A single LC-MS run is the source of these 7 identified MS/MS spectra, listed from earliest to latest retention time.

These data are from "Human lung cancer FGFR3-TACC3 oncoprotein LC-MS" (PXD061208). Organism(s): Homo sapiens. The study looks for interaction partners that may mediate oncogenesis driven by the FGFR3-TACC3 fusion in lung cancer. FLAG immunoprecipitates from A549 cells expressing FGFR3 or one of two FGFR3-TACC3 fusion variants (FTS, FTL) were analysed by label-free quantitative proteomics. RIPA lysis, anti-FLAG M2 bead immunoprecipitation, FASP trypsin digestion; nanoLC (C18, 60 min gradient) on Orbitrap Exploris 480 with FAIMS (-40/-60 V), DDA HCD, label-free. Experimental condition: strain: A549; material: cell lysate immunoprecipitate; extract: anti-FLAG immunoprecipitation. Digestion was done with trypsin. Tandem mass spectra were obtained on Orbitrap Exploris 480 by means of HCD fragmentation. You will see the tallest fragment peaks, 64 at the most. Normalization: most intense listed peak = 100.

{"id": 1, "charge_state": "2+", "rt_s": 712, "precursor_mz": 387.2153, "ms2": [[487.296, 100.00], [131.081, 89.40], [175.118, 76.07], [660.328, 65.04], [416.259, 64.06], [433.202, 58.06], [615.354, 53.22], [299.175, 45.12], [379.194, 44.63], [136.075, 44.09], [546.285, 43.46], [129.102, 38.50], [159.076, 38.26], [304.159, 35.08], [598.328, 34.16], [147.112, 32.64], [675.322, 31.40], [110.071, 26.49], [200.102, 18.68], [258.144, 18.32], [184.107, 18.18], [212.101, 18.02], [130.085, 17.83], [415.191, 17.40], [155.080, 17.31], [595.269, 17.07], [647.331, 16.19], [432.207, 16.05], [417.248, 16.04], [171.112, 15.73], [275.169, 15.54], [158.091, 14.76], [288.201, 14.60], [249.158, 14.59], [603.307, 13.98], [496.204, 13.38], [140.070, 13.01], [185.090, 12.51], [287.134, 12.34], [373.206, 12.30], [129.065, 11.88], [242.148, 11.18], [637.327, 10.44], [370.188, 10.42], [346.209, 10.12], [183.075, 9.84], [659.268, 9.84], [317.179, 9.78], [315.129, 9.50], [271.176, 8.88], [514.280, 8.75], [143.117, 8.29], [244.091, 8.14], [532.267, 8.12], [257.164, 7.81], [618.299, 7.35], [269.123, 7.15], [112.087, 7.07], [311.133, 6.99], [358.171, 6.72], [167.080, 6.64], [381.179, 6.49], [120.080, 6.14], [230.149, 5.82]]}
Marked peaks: 175.12 y1 +R, 288.20 y2 +I, 416.26 y4 +GA, 487.30 y5 +A, 615.35 y6 +Q, 159.08 b2 +SA, 287.13 b3 +Q, 358.17 b4 +A, 415.19 b5 +G, 158.09 y1-NH3, 271.18 y2-NH3, 598.33 y6-NH3, 269.12 b3-H2O, 131.08 a2, 200.10 int. AGA, 242.15 int. GAI, 112.09 immonium R-NH3
Plausible peptides:
1. SAQAGAIR: 99%
Cleavages seen: 6 of 7

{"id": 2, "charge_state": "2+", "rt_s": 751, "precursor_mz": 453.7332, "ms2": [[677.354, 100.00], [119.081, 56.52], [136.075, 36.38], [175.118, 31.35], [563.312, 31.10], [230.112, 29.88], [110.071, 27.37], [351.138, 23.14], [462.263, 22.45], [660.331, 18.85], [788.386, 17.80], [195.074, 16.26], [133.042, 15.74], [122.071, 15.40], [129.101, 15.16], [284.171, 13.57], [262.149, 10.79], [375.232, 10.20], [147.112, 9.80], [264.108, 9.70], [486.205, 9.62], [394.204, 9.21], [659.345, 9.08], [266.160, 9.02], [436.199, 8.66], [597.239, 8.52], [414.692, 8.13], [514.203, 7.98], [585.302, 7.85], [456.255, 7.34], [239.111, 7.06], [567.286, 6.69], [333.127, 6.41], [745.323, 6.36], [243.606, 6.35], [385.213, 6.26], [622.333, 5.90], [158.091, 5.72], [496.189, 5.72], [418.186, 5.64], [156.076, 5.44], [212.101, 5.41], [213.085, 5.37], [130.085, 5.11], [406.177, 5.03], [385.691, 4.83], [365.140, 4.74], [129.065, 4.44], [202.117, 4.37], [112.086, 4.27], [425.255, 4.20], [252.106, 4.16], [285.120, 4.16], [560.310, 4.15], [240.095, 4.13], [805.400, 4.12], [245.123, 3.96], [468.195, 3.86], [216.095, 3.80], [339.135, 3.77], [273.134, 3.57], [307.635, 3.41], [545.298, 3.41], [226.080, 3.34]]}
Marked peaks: 175.12 y1 +R, 262.15 y2 +S, 375.23 y3 +L, 462.26 y4 +S, 563.31 y5 +T, 677.35 y6 +N, 230.11 b2 +TQ, 158.09 y1-NH3, 245.12 y2-NH3, 545.30 y5-H2O, 659.35 y6-H2O, 660.33 y6-NH3, 788.39 y7-NH3, 394.20 y7-H2O++, 212.10 b2-H2O, 213.09 b2-NH3, 202.12 a2, 216.10 int. NT, 112.09 immonium R-NH3
Plausible peptides:
1. TQNTSLSR: 99%
Cleavages seen: 6 of 7

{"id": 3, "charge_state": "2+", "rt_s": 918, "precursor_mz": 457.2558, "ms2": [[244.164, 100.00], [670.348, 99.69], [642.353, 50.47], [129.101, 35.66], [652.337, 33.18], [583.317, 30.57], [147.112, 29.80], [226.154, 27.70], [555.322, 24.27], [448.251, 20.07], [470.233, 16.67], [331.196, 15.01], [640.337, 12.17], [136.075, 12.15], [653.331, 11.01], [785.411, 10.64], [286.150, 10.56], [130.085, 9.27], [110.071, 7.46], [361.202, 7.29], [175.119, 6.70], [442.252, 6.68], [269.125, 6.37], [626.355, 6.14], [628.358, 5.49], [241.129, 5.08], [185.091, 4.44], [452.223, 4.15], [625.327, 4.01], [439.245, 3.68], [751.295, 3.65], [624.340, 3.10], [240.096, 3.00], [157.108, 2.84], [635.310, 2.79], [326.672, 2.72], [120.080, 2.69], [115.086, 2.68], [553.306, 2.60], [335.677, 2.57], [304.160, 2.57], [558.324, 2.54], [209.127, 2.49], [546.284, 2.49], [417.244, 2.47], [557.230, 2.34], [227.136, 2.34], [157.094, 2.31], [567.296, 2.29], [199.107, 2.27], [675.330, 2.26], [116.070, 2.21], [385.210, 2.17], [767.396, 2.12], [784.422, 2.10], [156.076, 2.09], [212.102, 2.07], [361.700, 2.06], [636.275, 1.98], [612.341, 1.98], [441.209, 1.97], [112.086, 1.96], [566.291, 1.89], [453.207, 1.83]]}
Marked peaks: 147.11 y1 +K, 244.16 y2 +P, 331.20 y3 +S, 628.36 y6 +PSL, 286.15 b2 +RE, 470.23 b4 +PS, 583.32 b5 +L, 670.35 b6 +S, 335.68 b6++, 767.40 b7 +P, 129.10 y1-H2O, 130.09 y1-NH3, 226.15 y2-H2O, 227.14 y2-NH3, 269.13 b2-NH3, 452.22 b4-H2O, 453.21 b4-NH3, 566.29 b5-NH3, 652.34 b6-H2O, 326.67 b6-H2O++, 555.32 a5, 642.35 a6, 448.25 precursor-H2O++, 185.09 int. PS, 112.09 immonium R-NH3
Plausible peptides:
1. REPSLSPK: 99%
Cleavages seen: 5 of 7

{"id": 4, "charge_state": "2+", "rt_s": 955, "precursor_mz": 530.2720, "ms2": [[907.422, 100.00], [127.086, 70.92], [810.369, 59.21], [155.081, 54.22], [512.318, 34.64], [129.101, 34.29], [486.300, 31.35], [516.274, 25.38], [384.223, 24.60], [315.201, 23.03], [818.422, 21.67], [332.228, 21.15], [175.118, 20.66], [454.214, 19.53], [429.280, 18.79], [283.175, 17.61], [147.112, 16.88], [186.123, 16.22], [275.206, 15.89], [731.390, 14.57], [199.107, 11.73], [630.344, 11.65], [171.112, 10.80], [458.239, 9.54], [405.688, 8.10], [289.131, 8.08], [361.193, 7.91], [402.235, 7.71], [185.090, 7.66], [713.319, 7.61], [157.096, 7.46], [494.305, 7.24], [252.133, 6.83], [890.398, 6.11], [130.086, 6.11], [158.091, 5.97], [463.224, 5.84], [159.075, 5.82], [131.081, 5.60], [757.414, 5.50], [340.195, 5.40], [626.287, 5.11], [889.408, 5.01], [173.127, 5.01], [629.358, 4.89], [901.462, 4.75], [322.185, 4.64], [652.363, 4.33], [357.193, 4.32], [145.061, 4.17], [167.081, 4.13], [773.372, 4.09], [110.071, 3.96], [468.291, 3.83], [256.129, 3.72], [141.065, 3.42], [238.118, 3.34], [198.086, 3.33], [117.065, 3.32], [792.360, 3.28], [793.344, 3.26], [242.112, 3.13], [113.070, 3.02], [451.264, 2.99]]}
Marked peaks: 147.11 y1 +K, 516.27 y5, 629.36 y6 +L, 757.41 y8 +GA, 901.46 y10 +GS, 159.08 b2 +GT, 129.10 y1-H2O, 130.09 y1-NH3, 141.07 b2-H2O, 198.09 b3-H2O, 131.08 a2
Plausible peptides:
1. GTGSGALPSGQK: 90%
Cleavages seen: 5 of 11
Likely also present: GPPPSYGGSSR/2 at m/z 531.25, with 155.08 b2, 175.12 y1, 252.13 b3, 463.22 y5, 626.29 y6, 713.32 b8, 810.37 y8, 907.42 y9

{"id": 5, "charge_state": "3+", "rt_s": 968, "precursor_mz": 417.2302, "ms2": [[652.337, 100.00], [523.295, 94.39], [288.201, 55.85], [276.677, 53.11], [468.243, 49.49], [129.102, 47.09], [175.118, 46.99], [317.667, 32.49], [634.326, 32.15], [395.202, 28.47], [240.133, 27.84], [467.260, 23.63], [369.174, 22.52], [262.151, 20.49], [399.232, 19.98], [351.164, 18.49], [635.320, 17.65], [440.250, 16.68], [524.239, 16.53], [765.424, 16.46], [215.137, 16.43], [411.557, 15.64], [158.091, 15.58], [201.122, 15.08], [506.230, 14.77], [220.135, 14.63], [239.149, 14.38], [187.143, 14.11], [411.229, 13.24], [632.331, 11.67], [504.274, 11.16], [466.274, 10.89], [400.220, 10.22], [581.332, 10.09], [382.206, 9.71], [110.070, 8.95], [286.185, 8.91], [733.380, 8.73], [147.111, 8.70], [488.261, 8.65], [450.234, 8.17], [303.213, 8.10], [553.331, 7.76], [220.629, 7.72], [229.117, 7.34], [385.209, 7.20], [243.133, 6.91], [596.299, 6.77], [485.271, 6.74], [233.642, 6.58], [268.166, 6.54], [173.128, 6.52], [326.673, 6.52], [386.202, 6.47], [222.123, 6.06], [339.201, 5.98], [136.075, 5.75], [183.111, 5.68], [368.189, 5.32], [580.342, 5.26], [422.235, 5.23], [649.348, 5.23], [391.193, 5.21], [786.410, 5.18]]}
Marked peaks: 147.11 y1 +K, 303.21 y2 +R, 466.27 y3 +Y, 233.64 y3++, 523.30 y4 +G, 262.15 y4++, 652.34 y5 +E, 326.67 y5++, 765.42 y6 +I, 386.20 b3 +QKE, 485.27 b4 +V, 129.10 y1-H2O, 286.19 y2-NH3, 634.33 y5-H2O, 635.32 y5-NH3, 317.67 y5-H2O++, 488.26 y8-H2O++, 239.15 b2-H2O, 240.13 b2-NH3, 368.19 b3-H2O, 369.17 b3-NH3, 467.26 b4-H2O, 468.24 b4-NH3, 580.34 b5-H2O, 581.33 b5-NH3, 411.23 precursor-H2O+++, 411.56 precursor-NH3+++, 201.12 int. EV-CO, 215.14 int. IE-CO, 229.12 int. EV, 243.13 int. IE, 506.23 int. EGYR, 136.08 immonium Y
Plausible peptides:
1. QKEVIEGYRK: 90%
Cleavages seen: 7 of 9

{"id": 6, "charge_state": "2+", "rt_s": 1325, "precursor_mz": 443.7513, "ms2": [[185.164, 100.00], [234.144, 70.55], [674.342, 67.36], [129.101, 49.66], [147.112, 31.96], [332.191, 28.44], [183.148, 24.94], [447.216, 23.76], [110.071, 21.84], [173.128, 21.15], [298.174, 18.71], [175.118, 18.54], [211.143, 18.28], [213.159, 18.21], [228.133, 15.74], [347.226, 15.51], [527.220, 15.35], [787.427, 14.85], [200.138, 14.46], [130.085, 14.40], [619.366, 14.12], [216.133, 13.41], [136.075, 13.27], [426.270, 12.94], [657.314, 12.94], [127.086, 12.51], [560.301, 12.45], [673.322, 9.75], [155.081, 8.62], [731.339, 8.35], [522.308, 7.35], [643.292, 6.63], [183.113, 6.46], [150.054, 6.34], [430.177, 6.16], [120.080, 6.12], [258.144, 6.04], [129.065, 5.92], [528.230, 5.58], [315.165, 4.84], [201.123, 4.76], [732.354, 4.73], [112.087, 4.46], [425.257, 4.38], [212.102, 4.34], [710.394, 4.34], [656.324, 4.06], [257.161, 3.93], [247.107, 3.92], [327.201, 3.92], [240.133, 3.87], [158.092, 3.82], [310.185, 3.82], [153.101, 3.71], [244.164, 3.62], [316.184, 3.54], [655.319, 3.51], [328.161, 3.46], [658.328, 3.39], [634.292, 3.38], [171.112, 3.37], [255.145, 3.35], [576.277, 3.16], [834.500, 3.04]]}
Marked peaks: 147.11 y1 +K, 332.19 y3 +GQ, 447.22 y4 +D, 560.30 y5 +I, 674.34 y6 +N, 787.43 y7 +I, 213.16 b2 +VI, 327.20 b3 +N, 129.10 y1-H2O, 130.09 y1-NH3, 257.16 y2-H2O, 258.14 y2-NH3, 315.17 y3-NH3, 657.31 y6-NH3, 185.16 a2
Plausible peptides:
1. VINIDGQK: 99%
Cleavages seen: 6 of 7

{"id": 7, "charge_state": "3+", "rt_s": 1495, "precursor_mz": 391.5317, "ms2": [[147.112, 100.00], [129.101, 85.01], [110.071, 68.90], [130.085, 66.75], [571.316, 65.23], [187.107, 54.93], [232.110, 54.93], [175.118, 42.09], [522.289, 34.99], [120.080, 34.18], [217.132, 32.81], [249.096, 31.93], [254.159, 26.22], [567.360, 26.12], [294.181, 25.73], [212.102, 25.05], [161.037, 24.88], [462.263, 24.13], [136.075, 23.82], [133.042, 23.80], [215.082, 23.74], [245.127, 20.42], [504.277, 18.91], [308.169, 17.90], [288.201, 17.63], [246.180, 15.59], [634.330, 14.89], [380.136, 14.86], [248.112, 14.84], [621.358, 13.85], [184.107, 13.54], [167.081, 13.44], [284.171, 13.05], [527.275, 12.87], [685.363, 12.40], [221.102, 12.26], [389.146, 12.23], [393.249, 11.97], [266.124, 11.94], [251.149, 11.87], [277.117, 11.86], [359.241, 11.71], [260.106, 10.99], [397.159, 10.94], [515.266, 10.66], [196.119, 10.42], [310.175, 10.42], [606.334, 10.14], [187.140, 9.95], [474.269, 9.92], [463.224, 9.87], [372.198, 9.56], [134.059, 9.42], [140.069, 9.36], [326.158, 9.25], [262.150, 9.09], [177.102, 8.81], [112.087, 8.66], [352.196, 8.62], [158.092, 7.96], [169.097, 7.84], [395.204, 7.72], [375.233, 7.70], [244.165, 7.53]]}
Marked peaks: 147.11 y1 +K, 294.18 y2 +F, 196.12 y3++ +P, 266.12 b2 +QH, 397.16 b3 +M, 129.10 y1-H2O, 130.09 y1-NH3, 474.27 y4-H2O, 248.11 b2-H2O, 249.10 b2-NH3, 380.14 b3-NH3, 110.07 immonium H, 120.08 immonium F
Plausible peptides:
1. QHMVNATPFK: 98%
Cleavages seen: 5 of 9